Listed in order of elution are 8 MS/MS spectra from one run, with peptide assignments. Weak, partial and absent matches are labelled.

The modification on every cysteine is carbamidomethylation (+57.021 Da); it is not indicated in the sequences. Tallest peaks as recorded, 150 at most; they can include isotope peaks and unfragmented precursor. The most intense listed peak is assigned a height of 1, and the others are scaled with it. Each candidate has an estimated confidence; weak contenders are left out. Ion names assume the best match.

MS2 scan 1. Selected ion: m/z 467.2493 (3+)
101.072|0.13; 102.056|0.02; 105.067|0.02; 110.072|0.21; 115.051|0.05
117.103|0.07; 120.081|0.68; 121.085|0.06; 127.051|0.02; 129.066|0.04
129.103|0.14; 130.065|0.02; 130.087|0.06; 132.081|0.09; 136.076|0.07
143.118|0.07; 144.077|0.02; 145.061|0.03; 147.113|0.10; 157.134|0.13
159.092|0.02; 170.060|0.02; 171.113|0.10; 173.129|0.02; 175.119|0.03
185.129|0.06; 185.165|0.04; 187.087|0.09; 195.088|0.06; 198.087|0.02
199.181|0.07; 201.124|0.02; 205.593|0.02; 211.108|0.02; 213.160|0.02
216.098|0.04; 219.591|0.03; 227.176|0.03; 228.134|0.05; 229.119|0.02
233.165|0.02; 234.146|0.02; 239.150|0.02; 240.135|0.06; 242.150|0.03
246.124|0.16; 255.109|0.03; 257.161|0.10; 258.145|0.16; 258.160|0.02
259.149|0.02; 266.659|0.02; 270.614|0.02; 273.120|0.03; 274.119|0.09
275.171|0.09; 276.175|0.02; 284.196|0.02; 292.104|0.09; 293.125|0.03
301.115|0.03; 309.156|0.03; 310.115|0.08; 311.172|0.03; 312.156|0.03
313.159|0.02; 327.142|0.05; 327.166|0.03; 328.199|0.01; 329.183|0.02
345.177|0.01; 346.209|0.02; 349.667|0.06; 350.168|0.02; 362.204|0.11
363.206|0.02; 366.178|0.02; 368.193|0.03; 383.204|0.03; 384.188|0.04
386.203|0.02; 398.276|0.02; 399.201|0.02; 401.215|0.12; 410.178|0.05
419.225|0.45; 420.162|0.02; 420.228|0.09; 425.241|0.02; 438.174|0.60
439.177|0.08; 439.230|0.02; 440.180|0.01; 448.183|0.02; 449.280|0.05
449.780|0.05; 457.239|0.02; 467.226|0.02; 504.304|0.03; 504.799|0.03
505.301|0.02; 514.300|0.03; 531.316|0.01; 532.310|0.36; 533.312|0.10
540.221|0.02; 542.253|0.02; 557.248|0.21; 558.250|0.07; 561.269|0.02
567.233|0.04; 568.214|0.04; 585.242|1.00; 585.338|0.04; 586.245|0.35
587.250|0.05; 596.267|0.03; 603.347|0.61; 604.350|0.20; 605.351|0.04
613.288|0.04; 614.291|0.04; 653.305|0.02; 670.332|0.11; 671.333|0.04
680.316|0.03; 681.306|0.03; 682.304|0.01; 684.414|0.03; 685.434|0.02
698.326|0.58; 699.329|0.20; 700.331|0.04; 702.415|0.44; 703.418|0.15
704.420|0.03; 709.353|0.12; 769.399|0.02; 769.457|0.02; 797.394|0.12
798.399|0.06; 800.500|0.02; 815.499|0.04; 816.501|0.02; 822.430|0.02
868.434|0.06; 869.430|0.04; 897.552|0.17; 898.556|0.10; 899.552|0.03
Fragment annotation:
585.242  b_5
120.081  imm(F)
603.347  y_6
438.174  b_4
698.326  b_6
419.225  y_4
702.415  y_7
532.310  y_5
586.245  b_5 iso1
557.248  a_5
110.072  imm(H)
699.329  b_6 iso1
604.350  y_6 iso1
258.145  y_2-NH3
703.418  y_7 iso1
129.103  y_1-H2O
157.134  int AL-CO
101.072  imm(Q)
401.215  y_4-H2O
797.394  b_7
362.204  y_3
670.332  a_6
171.113  int VA
533.312  y_5 iso1
147.113  y_1
257.161  y_2-H2O
292.104  b_3-H2O
275.171  y_2
420.228  y_4 iso1
310.115  b_3
439.177  b_4 iso1
143.118  int VA-CO
558.250  a_5 iso1
130.087  y_1-NH3
195.088  b_2
349.667  b_6++
185.129  int AL
121.085  imm(F) iso1
868.434  b_8
798.399  b_7 iso1
410.178  a_4
587.250  b_5 iso2
605.351  y_6 iso2
216.098  int SQ
568.214  b_5-NH3
671.333  a_6 iso1
700.331  b_6 iso2
869.430  b_8 iso1
815.499  y_8
567.233  b_5-H2O
185.165  int LV-CO
585.338  y_6-H2O
680.316  b_6-H2O
681.306  b_6-NH3
255.109  int GSQ-H2O
293.125  b_5++
704.420  y_7 iso2
242.150  int ALG
273.120  int GSQ
514.300  y_5-H2O
219.591  b_4++
301.115  int GDQ
145.061  int GS
329.183  int ALGS
769.399  a_7
350.168  b_6++ iso1
816.501  y_8 iso1
198.087  int SQ-H2O
399.201  b_7++
259.149  y_2-NH3 iso1
420.162  b_4-H2O
266.659  y_5++
284.196  int LVA
448.183  int GDQF
213.160  int LV
127.051  int GS-H2O
386.203  int LGSQ
276.175  y_2 iso1
363.206  y_3 iso1
345.177  y_3-NH3
682.304  b_6-NH3 iso1
440.180  b_4 iso2
Rank 1: HGDQFLVALGSQK, 99%

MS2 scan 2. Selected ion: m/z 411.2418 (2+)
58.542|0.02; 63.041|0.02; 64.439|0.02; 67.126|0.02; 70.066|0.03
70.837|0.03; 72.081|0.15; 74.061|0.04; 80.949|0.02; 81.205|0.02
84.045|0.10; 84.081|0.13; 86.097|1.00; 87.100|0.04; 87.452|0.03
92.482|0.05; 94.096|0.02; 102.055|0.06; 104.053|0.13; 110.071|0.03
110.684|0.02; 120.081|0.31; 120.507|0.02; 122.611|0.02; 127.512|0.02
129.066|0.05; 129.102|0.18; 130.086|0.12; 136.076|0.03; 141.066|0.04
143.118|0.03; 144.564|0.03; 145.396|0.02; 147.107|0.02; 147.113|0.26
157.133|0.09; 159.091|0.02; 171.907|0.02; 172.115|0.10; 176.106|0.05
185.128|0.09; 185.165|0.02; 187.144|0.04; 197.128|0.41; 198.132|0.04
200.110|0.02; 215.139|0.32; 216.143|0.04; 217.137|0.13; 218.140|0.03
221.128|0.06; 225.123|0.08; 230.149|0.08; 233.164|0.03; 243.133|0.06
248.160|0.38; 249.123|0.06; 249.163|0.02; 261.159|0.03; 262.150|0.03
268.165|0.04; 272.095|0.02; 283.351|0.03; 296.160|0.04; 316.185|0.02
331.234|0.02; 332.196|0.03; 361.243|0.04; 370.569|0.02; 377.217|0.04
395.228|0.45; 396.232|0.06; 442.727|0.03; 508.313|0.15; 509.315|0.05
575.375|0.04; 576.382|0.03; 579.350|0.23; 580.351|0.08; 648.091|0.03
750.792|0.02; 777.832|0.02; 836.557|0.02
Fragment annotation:
86.097  imm(L/I)
395.228  y_3
248.160  y_2
215.139  a_2
120.081  imm(F)
147.113  y_1
579.350  y_5
129.102  y_1-H2O
508.313  y_4
84.081  imm(K-NH3)
130.086  y_1-NH3
84.045  imm(E-H2O)
185.128  int LA
157.133  int LA-CO
230.149  y_2-H2O
225.123  b_2-H2O
580.351  y_5 iso1
221.128  int FT-CO
249.123  int FT
396.232  y_3 iso1
102.055  a_1
243.133  b_2
509.315  y_4 iso1
296.160  b_3-H2O
87.100  imm(L/I) iso1
377.217  y_3-H2O
216.143  a_2 iso1
74.061  imm(T)
233.164  int LF-CO
332.196  int ALF
261.159  int LF
249.163  y_2 iso1
Rank 1: ELALFTK, 90%

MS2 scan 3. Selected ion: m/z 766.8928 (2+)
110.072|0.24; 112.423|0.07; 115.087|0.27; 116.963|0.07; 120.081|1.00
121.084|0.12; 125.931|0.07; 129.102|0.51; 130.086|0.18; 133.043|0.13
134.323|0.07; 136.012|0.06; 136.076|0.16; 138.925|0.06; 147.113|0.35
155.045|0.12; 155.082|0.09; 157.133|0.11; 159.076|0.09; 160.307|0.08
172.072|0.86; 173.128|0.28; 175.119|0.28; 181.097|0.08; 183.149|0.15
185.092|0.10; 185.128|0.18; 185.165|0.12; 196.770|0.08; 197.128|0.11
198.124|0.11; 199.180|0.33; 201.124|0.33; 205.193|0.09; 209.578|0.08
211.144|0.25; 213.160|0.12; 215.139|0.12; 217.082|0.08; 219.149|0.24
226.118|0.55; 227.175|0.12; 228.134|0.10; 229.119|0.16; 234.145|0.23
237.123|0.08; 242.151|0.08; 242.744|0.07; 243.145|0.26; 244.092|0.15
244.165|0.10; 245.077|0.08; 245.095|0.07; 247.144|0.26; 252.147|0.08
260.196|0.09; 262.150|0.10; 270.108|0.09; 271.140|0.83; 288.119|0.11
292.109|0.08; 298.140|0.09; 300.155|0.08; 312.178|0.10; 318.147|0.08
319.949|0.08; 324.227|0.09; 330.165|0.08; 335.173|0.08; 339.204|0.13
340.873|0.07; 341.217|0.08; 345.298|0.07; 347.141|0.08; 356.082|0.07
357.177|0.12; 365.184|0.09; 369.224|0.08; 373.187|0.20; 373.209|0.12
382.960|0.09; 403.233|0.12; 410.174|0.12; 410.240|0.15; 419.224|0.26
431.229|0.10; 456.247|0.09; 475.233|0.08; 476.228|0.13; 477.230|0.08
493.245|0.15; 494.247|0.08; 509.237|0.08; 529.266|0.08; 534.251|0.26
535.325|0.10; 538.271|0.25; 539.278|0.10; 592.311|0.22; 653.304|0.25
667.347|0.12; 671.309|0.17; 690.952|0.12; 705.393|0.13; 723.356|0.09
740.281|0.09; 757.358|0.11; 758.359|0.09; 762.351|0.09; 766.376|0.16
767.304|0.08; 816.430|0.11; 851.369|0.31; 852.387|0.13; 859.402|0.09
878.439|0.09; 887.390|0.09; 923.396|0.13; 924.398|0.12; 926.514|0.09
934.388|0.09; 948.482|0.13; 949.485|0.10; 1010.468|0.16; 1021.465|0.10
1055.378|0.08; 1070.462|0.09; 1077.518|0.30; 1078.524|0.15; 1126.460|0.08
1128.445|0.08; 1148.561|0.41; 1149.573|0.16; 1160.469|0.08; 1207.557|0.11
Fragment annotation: none made
Rank 1: unassigned

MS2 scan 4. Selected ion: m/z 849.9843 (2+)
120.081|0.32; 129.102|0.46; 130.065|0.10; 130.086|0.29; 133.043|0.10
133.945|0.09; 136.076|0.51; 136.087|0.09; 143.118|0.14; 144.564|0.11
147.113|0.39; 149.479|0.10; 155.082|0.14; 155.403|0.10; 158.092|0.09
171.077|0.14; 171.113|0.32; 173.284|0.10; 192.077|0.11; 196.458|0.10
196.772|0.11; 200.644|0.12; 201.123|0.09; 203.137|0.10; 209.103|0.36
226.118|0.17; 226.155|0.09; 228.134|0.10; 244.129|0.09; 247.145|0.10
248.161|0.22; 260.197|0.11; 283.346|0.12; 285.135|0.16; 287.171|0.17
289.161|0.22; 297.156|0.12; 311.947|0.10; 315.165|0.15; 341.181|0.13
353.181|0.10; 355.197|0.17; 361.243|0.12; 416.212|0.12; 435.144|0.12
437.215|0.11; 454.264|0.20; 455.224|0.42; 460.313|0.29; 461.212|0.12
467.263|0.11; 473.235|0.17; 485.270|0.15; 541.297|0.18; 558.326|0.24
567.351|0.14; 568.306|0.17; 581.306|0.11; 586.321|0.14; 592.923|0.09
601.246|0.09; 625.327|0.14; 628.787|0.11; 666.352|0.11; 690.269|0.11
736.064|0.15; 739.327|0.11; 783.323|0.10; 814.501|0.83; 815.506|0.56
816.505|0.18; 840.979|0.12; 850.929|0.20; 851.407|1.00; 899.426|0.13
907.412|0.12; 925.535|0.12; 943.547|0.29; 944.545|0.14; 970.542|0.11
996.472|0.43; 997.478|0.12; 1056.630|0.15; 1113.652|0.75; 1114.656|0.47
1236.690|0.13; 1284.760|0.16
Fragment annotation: none made
Rank 1: no peptide assigned

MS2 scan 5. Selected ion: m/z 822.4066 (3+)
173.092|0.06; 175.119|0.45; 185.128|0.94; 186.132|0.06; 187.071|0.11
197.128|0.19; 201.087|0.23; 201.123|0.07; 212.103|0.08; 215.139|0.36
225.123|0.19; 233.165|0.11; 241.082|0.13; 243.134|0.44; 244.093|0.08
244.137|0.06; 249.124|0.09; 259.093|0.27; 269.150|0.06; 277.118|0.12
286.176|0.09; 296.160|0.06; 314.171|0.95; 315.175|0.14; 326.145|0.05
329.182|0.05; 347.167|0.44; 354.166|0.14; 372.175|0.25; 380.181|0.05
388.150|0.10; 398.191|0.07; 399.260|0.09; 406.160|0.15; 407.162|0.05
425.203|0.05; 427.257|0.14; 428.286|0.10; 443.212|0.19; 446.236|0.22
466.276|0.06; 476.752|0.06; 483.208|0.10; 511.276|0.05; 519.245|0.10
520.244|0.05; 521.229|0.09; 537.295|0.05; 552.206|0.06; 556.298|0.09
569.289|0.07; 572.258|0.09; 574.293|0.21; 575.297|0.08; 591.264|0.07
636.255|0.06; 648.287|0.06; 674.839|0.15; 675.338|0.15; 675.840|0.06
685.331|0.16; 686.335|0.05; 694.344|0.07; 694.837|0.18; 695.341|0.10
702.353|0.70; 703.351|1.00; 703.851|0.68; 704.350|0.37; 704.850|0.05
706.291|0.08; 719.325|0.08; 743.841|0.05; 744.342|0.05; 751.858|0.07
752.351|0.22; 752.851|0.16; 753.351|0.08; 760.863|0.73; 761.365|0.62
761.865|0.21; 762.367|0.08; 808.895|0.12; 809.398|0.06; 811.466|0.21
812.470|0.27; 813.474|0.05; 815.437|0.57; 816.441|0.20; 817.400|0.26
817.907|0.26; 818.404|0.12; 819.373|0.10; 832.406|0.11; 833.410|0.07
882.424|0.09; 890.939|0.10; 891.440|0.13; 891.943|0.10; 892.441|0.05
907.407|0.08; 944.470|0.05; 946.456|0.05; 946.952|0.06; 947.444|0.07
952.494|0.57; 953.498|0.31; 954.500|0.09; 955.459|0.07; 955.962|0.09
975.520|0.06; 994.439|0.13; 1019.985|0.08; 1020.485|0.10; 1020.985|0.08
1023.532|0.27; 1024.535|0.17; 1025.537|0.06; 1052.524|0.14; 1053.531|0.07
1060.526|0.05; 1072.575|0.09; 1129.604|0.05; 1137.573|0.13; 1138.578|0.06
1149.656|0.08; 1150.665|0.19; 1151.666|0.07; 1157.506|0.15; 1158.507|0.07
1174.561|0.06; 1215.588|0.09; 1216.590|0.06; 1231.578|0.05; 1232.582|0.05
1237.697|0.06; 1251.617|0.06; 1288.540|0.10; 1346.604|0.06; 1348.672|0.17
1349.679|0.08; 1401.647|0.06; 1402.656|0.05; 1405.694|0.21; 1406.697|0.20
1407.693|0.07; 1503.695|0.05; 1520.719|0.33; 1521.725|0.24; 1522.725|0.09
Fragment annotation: none made
Rank 1: not identified

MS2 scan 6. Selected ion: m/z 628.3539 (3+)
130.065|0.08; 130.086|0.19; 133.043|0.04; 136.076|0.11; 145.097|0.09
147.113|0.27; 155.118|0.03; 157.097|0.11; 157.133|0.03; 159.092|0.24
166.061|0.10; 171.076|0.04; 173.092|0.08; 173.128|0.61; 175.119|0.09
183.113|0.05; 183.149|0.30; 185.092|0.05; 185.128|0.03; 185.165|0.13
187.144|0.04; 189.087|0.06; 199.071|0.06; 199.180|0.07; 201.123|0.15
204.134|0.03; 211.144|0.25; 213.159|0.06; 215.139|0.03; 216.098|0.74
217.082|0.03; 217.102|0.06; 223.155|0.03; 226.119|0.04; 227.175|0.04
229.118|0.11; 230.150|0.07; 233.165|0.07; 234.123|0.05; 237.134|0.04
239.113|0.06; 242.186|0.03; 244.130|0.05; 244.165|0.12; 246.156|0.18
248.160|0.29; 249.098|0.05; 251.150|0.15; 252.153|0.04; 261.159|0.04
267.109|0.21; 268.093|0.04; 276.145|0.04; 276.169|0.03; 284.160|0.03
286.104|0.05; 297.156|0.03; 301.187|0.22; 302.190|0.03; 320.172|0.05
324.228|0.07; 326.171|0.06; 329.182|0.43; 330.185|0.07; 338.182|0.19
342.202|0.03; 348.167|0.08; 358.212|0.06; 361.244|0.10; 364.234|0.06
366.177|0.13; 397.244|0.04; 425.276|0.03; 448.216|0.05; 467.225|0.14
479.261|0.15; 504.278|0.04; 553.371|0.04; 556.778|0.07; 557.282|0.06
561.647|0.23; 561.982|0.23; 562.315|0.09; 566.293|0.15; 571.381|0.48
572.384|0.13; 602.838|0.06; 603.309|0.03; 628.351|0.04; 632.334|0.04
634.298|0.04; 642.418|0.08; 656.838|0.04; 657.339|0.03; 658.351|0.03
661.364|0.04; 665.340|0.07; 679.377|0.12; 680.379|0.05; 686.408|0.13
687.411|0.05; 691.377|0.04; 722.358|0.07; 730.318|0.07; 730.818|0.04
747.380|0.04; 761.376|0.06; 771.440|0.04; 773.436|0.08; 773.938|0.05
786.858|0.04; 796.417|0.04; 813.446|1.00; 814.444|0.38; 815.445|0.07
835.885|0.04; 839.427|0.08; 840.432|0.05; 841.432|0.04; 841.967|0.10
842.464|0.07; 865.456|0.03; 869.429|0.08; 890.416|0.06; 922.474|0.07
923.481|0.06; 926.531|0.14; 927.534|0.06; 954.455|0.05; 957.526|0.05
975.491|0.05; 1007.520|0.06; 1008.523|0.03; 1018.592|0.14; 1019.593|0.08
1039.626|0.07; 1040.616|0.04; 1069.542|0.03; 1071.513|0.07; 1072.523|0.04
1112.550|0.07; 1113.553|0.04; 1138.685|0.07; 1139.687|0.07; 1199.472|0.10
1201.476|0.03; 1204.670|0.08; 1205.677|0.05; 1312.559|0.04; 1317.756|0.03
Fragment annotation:
173.128  a_2
571.381  y_5
248.160  y_2
147.113  y_1
159.092  imm(W)
561.647  y_14+++
561.982  y_14+++ iso1
130.086  y_1-NH3
338.182  b_3
201.123  b_2
566.293  b_5
479.261  int HEVL
467.225  b_4
1018.592  y_9
572.384  y_5 iso1
686.408  y_6
366.177  int VHE
679.377  b_6
361.244  y_3
841.967  y_14++
562.315  y_14+++ iso2
1019.593  y_9 iso1
773.436  y_13++
348.167  int VHE-H2O
1204.670  y_10
324.228  int PLL
230.150  y_2-H2O
842.464  y_14++ iso1
922.474  b_8
602.838  y_10++
326.171  int DPL
923.481  b_8 iso1
687.411  y_6 iso1
680.379  b_6 iso1
773.938  y_13++ iso1
448.216  int GFKD
183.113  b_2-H2O
1205.677  y_10 iso1
320.172  b_3-H2O
553.371  y_5-H2O
628.351  prec+++
656.838  b_11++
661.364  b_6-H2O
865.456  b_7
425.276  int PLLT
1069.542  b_9
342.202  int EVL
1317.756  y_11
657.339  b_11++ iso1
Rank 1: TVHEVLWGFKDPLLTK, 99%

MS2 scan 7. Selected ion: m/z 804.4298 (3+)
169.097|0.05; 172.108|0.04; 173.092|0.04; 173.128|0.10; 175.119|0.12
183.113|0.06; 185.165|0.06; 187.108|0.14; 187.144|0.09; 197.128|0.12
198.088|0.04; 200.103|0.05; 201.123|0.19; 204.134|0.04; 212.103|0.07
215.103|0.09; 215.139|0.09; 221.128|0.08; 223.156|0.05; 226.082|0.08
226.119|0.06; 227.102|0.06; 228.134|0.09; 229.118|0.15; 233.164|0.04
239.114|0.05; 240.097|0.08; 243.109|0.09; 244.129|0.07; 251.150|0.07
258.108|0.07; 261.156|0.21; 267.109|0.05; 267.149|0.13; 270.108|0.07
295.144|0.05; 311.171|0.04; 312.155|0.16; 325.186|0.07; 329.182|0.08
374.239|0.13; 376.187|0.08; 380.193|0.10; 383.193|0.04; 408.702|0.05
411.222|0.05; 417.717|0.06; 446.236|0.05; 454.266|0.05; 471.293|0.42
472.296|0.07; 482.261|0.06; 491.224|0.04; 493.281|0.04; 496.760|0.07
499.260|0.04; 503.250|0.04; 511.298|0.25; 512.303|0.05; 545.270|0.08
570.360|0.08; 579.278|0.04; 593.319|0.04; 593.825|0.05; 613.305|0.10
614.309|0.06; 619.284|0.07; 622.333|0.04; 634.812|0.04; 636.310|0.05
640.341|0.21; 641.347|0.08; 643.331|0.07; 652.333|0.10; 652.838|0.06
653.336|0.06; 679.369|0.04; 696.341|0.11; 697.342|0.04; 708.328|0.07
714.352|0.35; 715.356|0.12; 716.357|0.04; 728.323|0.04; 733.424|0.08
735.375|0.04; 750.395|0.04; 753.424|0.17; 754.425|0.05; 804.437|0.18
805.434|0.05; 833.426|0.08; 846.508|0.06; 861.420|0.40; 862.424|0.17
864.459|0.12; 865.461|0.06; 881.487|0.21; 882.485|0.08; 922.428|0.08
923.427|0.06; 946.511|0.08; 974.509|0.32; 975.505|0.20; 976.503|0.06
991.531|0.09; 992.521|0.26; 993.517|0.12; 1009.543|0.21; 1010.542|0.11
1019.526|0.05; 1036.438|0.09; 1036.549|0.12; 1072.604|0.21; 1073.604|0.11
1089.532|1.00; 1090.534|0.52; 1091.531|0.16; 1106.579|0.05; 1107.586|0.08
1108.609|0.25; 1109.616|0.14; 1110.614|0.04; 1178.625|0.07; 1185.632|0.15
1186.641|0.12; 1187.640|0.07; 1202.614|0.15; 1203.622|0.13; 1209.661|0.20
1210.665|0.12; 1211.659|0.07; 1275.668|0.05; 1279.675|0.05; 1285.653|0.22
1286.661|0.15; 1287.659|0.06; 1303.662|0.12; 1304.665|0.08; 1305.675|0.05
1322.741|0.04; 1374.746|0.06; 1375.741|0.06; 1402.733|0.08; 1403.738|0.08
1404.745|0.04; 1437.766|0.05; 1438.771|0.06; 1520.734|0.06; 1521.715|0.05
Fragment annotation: none made
Rank 1: no reliable match

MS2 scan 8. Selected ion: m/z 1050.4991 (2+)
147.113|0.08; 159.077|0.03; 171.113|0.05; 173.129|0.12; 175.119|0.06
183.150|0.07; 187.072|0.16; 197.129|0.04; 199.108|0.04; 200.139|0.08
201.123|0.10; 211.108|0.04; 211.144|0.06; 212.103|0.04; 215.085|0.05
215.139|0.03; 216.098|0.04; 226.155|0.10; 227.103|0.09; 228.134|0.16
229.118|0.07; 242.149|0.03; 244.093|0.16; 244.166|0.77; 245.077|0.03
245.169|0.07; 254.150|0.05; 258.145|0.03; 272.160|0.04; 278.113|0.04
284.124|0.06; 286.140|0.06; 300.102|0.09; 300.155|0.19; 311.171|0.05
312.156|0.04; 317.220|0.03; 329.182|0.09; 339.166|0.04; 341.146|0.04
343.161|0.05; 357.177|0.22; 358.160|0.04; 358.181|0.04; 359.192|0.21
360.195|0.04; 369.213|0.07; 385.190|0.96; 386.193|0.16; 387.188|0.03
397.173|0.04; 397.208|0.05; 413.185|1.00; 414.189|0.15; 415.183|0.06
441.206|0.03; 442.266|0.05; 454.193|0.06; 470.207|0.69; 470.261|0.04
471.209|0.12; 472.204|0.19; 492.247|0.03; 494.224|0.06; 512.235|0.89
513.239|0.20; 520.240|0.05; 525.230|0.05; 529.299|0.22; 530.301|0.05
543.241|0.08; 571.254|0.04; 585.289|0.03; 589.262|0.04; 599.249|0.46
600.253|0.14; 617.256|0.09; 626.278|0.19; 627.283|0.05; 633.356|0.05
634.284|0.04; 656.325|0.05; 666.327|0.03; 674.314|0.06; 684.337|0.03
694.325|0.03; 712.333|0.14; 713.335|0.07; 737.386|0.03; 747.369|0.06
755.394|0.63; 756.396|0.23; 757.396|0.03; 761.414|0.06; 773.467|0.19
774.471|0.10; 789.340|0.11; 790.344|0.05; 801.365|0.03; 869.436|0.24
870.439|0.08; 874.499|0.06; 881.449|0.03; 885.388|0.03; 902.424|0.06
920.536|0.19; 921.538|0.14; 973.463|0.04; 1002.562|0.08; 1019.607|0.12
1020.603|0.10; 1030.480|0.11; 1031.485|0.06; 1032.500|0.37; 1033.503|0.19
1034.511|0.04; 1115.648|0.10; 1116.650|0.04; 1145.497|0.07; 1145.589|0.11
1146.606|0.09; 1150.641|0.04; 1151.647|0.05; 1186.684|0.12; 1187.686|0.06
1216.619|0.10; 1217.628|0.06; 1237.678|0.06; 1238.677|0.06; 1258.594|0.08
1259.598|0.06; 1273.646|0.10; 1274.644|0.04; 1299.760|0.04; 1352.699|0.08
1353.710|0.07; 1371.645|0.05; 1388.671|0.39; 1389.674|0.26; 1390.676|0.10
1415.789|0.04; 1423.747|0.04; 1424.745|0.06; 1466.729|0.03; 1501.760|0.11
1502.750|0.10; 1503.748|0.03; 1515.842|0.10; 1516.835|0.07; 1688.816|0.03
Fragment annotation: none made
Rank 1: no confident match

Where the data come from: The sample was prepared from Dicentrarchus labrax. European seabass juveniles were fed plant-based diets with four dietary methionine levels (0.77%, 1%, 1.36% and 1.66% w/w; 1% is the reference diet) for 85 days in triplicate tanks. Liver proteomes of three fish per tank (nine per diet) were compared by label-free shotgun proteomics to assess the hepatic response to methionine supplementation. Experimental condition: material: liver; time: 85 days of feeding. Proteolysis was carried out with trypsin. Instrument: Q Exactive.